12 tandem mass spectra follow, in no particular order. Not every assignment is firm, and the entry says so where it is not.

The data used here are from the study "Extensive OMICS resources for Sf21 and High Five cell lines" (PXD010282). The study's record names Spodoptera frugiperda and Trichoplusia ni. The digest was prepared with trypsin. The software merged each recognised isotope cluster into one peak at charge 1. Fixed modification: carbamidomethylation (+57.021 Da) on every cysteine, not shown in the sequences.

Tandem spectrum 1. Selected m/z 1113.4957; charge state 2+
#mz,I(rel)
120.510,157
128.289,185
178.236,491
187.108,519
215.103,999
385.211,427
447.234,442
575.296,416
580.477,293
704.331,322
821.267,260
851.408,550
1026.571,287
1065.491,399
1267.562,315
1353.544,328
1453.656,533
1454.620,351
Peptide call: DVLGMEQGEMADVFEQWNK, probability 99%
Assigned peaks: 187.108 a2, 215.103 b2, 385.211 b4, 447.234 y3, 575.296 y4, 704.331 y5, 851.408 y6, 1065.491 y8, 1267.562 y10, 1453.656 y12

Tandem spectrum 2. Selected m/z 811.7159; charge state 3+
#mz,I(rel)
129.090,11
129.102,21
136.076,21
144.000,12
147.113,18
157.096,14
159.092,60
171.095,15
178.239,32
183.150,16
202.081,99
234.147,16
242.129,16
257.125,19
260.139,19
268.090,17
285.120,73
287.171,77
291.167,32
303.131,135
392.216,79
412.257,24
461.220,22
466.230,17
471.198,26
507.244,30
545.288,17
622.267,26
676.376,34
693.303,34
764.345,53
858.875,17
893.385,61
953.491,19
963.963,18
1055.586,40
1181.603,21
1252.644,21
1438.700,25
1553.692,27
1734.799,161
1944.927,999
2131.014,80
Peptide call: SNTWPLPRPDNYVEAADDTGSK, probability 99%
Assigned peaks: 129.102 y1-H2O, 136.076 imm. Y, 147.113 y1, 159.092 imm. W, 202.081 b2, 234.147 y2, 285.120 b3-H2O, 291.167 y3, 303.131 b3, 392.216 y4, 471.198 b4-H2O, 507.244 y5, 622.267 y6, 676.376 internal-PLPRPD, 693.303 y7, 764.345 y8, 893.385 y9, 963.963 b17^2, 1734.799 y16, 1944.927 y18, 2131.014 y19

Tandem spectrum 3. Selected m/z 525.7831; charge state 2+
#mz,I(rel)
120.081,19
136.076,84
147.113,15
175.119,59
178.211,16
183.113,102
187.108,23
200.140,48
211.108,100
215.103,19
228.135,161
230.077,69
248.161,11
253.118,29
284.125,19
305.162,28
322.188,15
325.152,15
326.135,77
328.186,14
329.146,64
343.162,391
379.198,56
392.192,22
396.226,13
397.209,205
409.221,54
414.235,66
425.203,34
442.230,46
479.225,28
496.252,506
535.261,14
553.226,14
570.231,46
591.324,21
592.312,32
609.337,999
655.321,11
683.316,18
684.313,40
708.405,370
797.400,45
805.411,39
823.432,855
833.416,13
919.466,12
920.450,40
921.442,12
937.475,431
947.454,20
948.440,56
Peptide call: LNDVISSFR, probability 99%
Assigned peaks: 120.081 imm. F, 175.119 y1, 187.108 internal-DV-CO, 200.140 a2, 211.108 b2-NH3, 215.103 internal-DV, 228.135 b2, 230.077 internal-ND, 305.162 y2-NH3, 322.188 y2, 325.152 b3-H2O, 326.135 b3-NH3, 328.186 internal-DVI, 329.146 internal-NDV, 343.162 b3, 392.192 y3-NH3, 409.221 y3, 414.235 a4, 425.203 b4-NH3, 442.230 b4, 479.225 y4-NH3, 496.252 y4, 591.324 y5-H2O, 592.312 y5-NH3, 609.337 y5, 708.405 y6, 823.432 y7, 919.466 y8-H2O, 920.450 y8-NH3, 937.475 y8

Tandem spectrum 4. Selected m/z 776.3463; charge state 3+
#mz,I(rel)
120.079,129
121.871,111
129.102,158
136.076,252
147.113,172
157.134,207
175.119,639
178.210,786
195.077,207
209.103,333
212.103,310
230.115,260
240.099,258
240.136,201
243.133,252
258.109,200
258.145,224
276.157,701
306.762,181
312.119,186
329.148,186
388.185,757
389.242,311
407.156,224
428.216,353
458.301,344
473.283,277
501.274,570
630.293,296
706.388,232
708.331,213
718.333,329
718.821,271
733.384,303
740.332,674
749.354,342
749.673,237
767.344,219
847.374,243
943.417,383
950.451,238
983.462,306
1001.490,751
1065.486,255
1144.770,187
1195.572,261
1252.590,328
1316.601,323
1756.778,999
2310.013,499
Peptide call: QEAIEYNYGGHDEDM[+15.9949]ALTVR, probability 99%
Assigned peaks: 136.076 imm. Y, 175.119 y1, 230.115 a2, 240.099 b2-H2O, 258.109 b2, 312.119 b3-NH3, 329.148 b3, 407.156 internal-EYN, 630.293 y11^2, 706.388 y6, 708.331 y13-CH4SO^2, 740.332 y13^2, 943.417 y16^2, 950.451 y8, 1001.490 y9-CH4SO, 1065.486 y9, 1195.572 y11-CH4SO, 1252.590 y12-CH4SO, 1316.601 y12, 1756.778 y15

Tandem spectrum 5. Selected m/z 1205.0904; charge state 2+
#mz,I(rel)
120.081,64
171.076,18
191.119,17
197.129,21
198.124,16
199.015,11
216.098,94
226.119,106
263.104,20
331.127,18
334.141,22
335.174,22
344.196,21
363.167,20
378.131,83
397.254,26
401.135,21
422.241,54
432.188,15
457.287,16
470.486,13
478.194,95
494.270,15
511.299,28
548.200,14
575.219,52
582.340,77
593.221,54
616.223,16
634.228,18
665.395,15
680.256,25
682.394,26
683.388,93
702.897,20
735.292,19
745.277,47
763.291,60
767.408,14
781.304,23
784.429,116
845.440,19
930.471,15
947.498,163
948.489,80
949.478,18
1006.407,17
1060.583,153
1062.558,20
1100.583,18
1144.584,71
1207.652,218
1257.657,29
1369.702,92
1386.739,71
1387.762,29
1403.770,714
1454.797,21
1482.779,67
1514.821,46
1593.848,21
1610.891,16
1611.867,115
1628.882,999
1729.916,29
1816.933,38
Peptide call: SGAFDDSTPQPVFIYTTANHIK, probability 99%
Assigned peaks: 120.081 imm. F, 197.129 internal-PV, 198.124 internal-PQ-CO, 216.098 b3, 226.119 internal-PQ, 263.104 internal-FD, 334.141 internal-AFD, 335.174 a4, 344.196 internal-PVF, 363.167 b4, 378.131 internal-FDD, 397.254 y3, 422.241 internal-PQPV, 478.194 b5, 494.270 y4-NH3, 511.299 y4, 575.219 b6-H2O, 582.340 y5, 593.221 b6, 680.256 b7, 682.394 internal-PQPVFI, 683.388 y6, 763.291 b8-H2O, 767.408 y7-NH3, 781.304 b8, 784.429 y7, 930.471 y8-NH3, 947.498 y8, 1006.407 b10, 1060.583 y9, 1207.652 y10, 1386.739 y12-NH3, 1403.770 y12, 1514.821 y13-NH3, 1610.891 y14-H2O, 1611.867 y14-NH3, 1628.882 y14, 1729.916 y15

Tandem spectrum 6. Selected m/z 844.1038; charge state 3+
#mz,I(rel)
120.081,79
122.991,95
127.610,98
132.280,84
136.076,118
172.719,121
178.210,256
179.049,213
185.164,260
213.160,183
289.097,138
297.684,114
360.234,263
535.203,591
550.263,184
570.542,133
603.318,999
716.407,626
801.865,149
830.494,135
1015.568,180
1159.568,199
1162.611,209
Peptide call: VLPTDHVVSQYEFDALLGADGKR, probability 90%
Assigned peaks: 120.081 imm. F, 136.076 imm. Y, 185.164 a2, 213.160 b2, 360.234 y3, 550.263 internal-PTDHV, 603.318 y6, 716.407 y7, 1015.568 y10, 1159.568 y21^2, 1162.611 y11

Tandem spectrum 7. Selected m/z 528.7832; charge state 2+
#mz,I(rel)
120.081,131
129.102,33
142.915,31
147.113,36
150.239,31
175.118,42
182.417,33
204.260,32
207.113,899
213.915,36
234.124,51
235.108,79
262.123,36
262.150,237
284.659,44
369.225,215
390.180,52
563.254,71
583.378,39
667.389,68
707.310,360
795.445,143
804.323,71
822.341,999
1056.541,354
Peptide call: NFQANIPPR, probability 95%
Assigned peaks: 120.081 imm. F, 175.118 y1, 234.124 a2, 262.123 b2, 369.225 y3, 390.180 b3, 667.389 y6, 795.445 y7

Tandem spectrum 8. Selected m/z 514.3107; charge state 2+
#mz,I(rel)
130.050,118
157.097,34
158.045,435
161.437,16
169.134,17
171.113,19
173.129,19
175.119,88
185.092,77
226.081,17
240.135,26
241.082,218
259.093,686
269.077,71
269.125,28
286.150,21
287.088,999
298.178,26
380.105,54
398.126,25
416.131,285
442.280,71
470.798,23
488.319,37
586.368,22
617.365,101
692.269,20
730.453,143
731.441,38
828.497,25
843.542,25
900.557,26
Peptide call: SPLLDTLLR, probability 90%
Assigned peaks: 157.097 a2, 175.119 y1, 185.092 b2, 298.178 b3, 470.798 y8^2, 617.365 y5, 730.453 y6, 843.542 y7

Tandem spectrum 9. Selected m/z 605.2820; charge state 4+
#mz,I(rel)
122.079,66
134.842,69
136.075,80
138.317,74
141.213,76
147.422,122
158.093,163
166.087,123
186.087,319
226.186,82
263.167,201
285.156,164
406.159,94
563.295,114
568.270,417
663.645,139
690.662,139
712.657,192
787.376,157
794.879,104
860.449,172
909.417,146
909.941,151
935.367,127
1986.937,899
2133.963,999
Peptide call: NAVM[+15.9949]GLDGASSASSDRNDEPRPR, probability 60%
Assigned peaks: 158.093 a2, 186.087 b2, 263.167 y4^2, 285.156 b3, 787.376 y14^2, 1986.937 y19, 2133.963 y20

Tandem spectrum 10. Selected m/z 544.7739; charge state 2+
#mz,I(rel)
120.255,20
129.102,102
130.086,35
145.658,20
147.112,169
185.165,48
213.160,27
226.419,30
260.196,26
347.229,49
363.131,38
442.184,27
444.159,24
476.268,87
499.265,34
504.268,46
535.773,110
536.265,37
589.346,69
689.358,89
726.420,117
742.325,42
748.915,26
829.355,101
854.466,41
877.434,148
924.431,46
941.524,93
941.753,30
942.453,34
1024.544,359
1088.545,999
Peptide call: M[+15.9949]SQHLESLK, probability 99%
Assigned peaks: 129.102 y1-H2O, 130.086 y1-NH3, 147.112 y1, 260.196 y2, 347.229 y3, 363.131 b3, 476.268 y4, 535.773 prec-H2O^2, 536.265 prec-NH3^2, 589.346 y5, 726.420 y6, 742.325 b6, 829.355 b7, 854.466 y7, 924.431 b8-H2O, 941.524 y8, 942.453 b8, 1088.545 prec

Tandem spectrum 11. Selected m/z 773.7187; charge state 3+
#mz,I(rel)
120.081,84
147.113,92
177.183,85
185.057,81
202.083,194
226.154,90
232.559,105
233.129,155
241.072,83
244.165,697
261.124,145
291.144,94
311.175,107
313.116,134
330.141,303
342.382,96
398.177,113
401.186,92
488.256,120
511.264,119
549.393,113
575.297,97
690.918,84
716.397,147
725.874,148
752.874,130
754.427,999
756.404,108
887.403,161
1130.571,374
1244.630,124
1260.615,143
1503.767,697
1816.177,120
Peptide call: SNQAGASLSPYLNFDPHYIPK, probability 90%
Assigned peaks: 120.081 imm. F, 147.113 y1, 185.057 b2-NH3, 202.083 b2, 226.154 y2-H2O, 233.129 internal-PY-CO, 244.165 y2, 261.124 internal-PY, 313.116 b3-NH3, 330.141 b3, 488.256 internal-PYLN, 754.427 y6, 1130.571 y9, 1503.767 y12

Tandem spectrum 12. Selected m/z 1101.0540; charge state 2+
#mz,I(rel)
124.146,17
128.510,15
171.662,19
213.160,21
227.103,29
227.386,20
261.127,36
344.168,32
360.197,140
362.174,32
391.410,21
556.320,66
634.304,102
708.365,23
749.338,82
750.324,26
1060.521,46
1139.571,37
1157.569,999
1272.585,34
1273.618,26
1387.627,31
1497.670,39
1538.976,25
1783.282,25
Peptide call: VLM[+15.9949]LTLQNDPPTLDTGAEEK, probability 90%
Assigned peaks: 213.160 b2, 261.127 internal-LM[+15.9949], 360.197 b3, 362.174 internal-M[+15.9949]LT, 556.320 b5-H2O, 634.304 y6, 749.338 y7, 1060.521 y10, 1139.571 y11-H2O, 1157.569 y11, 1272.585 y12, 1497.670 y14-NH3